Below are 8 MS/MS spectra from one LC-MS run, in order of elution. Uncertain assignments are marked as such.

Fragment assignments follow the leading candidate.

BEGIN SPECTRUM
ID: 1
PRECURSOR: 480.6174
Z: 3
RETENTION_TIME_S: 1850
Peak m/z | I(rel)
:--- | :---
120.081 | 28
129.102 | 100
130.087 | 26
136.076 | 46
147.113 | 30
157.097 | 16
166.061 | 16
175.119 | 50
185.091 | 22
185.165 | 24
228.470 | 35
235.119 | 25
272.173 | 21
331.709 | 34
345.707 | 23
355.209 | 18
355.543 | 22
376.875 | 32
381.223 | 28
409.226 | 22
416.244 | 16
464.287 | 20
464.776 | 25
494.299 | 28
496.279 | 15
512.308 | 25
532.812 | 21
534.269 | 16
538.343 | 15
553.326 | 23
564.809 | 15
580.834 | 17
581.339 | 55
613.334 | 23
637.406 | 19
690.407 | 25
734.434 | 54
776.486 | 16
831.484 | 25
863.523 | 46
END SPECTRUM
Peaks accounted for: 147.113 [y(1)], 381.223 [y(3)], 734.434 [y(7)], 831.484 [y(8)], 416.244 [y(8)++], 464.776 [y(9)++], 185.091 [b(2)], 512.308 [b(5)], 129.102 [y(1)-H2O], 130.087 [y(1)-NH3], 494.299 [b(5)-H2O], 157.097 [a(2)]
Peptide matches:
1. PSLLTPPPGAKPHK [probable, 90%]
Monoisotopic mass: 1438.8296 Da
Bond coverage: 6 of 13
Protein: Zinc finger protein 629 (ZNF629, Q9UEG4)
Protein positions: 557-570
Residues whose order the peaks leave open: P1-S2, L3-T5, P8-K11, P12-H13

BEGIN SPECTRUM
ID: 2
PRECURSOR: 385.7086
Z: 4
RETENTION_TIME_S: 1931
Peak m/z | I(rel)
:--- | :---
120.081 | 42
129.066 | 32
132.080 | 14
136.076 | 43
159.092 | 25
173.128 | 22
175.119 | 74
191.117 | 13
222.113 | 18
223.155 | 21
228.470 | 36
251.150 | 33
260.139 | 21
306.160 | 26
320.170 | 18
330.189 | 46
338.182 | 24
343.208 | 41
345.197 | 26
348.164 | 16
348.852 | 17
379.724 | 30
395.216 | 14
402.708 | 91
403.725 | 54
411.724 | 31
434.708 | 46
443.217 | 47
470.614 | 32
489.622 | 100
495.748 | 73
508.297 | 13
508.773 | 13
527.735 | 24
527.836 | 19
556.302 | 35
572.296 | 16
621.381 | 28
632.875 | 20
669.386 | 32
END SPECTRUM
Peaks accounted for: 175.119 [y(1)], 306.160 [y(2)], 443.217 [y(3)], 222.113 [y(3)++], 556.302 [y(4)], 669.386 [y(5)], 403.725 [y(6)++], 395.216 [y(6)-NH3++], 320.170 [int. SIH-H2O], 338.182 [int. SIH]
Peptide matches:
1. GNTKMSIHLIHMR isolated at M+2 [secure, 98%]
Monoisotopic mass: 1536.8017 Da
Bond coverage: 6 of 12
Protein: HIG1 domain family member 1A, mitochondrial (HIGD1A, Q9Y241)
Protein positions: 52-64
Residues whose order the peaks leave open: G1-I7

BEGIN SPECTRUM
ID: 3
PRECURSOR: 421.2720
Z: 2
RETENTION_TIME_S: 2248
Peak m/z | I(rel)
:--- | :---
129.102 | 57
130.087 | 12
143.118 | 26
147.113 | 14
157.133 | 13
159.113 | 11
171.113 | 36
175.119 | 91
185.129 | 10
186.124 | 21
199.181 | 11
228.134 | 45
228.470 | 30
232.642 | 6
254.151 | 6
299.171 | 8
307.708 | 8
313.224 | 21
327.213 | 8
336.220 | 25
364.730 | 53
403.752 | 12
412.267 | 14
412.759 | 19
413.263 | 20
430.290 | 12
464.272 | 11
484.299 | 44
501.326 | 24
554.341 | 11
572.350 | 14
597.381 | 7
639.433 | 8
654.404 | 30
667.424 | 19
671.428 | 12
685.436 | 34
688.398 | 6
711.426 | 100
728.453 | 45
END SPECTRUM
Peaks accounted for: 175.119 [y(1)], 430.290 [y(3)], 501.326 [y(4)], 307.708 [y(5)++], 671.428 [y(6)], 336.220 [y(6)++], 728.453 [y(7)], 364.730 [y(7)++], 171.113 [b(2)], 228.134 [b(3)], 667.424 [b(7)], 413.263 [y(3)-NH3], 484.299 [y(4)-NH3], 597.381 [y(5)-NH3], 654.404 [y(6)-NH3], 711.426 [y(7)-NH3], 143.118 [a(2)], 639.433 [a(7)], 412.267 [precursor-H2O++], 412.759 [precursor-NH3++], 157.133 [int. LA-CO], 185.129 [int. LA], 299.171 [int. GGLA], 327.213 [int. AVR]
Peptide matches:
1. LGGLAVRR [secure, 99%]
Monoisotopic mass: 840.5294 Da
Bond coverage: 6 of 7
Protein: Small ribosomal subunit protein uS3 (RPS3, P23396)
Protein positions: 110-117
Residues whose order the peaks leave open: V6-R7

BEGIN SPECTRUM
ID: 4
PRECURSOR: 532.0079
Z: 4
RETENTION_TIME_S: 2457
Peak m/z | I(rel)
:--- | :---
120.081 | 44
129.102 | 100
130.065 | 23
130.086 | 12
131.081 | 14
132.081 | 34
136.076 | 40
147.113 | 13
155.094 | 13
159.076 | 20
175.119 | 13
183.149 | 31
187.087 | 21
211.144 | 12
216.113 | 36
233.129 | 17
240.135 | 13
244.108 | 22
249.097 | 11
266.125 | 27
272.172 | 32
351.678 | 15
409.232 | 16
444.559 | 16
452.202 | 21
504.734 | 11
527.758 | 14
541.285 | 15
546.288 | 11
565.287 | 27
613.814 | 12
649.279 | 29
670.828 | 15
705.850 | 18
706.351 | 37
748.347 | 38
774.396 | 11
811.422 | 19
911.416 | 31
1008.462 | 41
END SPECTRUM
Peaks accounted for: 147.113 [y(1)], 911.416 [y(8)], 1008.462 [y(9)], 504.734 [y(9)++], 266.125 [b(2)], 129.102 [y(1)-H2O], 130.086 [y(1)-NH3], 249.097 [b(2)-NH3], 527.758 [precursor-NH3++++], 409.232 [int. R[Methyl]TH], 120.081 [F immonium]
Peptide matches:
1. HQR[Methyl]THTGERPFKCPECGK [outside chance, 15%]
2. HQRTHTGER[Methyl]PFKCPECGK [outside chance, 15%]
3. HQRTHTGE[Methyl]RPFKCPECGK [outside chance, 10%]
The fragments leave the site open.

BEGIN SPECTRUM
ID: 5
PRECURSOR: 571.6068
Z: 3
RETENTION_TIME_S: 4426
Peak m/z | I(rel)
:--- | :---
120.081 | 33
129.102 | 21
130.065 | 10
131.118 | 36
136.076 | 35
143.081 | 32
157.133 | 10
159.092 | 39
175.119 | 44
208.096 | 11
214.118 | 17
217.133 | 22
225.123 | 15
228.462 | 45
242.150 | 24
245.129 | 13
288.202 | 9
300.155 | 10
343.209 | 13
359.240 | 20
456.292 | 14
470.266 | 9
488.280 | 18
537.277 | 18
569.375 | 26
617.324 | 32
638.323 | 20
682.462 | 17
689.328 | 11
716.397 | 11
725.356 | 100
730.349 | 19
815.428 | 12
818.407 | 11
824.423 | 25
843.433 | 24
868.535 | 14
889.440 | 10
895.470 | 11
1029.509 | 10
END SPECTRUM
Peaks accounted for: 175.119 [y(1)], 288.202 [y(2)], 359.240 [y(3)], 488.280 [y(4)], 617.324 [y(5)], 716.397 [y(6)], 242.150 [b(2)], 225.123 [b(2)-NH3], 120.081 [F immonium]
Peptide matches:
1. LQPFATEADVEEALR and an aluminium ion in place of three protons (+23.958 Da), position not fixed by the fragments [probable, 90%]
Protein: DNA replication licensing factor MCM5 (MCM5, P33992)
Protein positions: 628-642

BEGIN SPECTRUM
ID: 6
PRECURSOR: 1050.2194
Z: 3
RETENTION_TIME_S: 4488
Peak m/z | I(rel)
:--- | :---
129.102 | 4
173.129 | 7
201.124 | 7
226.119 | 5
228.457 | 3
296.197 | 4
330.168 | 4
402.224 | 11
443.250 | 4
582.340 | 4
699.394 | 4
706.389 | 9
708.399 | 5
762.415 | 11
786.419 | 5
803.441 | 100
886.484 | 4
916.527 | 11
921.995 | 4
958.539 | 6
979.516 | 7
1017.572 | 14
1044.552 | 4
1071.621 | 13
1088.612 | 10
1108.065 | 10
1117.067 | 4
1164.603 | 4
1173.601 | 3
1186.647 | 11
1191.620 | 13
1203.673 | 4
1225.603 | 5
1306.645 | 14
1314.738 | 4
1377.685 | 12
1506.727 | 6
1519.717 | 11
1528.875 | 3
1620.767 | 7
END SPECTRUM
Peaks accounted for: -
Peptide matches: no confident match

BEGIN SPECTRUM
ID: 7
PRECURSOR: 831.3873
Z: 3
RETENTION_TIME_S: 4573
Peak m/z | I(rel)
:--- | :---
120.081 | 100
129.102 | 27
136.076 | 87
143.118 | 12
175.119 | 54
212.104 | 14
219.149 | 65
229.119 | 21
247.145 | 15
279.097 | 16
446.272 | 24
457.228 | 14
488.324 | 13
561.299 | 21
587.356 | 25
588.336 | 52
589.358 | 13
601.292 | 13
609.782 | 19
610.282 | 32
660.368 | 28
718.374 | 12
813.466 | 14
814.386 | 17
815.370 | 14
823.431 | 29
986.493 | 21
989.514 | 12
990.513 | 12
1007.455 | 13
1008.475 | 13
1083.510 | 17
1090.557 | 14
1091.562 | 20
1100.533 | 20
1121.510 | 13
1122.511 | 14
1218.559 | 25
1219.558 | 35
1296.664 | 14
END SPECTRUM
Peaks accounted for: 175.119 [y(1)], 446.272 [y(4)], 561.299 [y(5)], 660.368 [y(6)], 823.431 [y(7)], 986.493 [y(8)], 1100.533 [y(9)], 1296.664 [y(11)], 247.145 [b(2)], 1083.510 [y(9)-NH3], 219.149 [a(2)], 120.081 [F immonium], 136.076 [Y immonium]
Peptide matches:
1. FVDGLMIHSGDPVNYYVDTAVR with an aluminium ion in place of three protons (+23.958 Da) (unlocalised) [uncertain, 40%]

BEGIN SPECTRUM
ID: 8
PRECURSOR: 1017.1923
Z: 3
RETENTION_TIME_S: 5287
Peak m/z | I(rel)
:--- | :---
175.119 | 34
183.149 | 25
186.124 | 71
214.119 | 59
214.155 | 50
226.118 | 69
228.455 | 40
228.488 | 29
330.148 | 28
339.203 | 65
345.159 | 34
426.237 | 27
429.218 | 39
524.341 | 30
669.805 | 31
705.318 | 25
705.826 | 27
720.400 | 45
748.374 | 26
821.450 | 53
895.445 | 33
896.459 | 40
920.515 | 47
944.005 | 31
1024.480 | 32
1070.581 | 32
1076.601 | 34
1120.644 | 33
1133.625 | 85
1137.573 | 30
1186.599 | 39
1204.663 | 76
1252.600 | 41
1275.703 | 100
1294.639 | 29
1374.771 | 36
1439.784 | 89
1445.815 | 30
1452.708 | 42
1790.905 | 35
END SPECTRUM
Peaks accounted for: 175.119 [y(1)], 1070.581 [y(9)], 1439.784 [y(13)], 720.400 [y(13)++], 214.119 [b(2)], 345.159 [b(3)], 186.124 [a(2)]
Peptide matches:
1. NVMMETYGNVVSLGLPGSKPDIISQLER isolated at M+2 [uncertain, 60%]

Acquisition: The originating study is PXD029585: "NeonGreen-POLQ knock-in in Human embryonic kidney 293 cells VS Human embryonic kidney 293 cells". The sample is from Homo sapiens. Experimental condition: strain: HEK-293T; material: nuclear extract; extract: mNeonGreen-Trap immunoprecipitation. Proteolysis was carried out with trypsin. Fragmentation was carried out by HCD, with Orbitrap Exploris 480 as the instrument.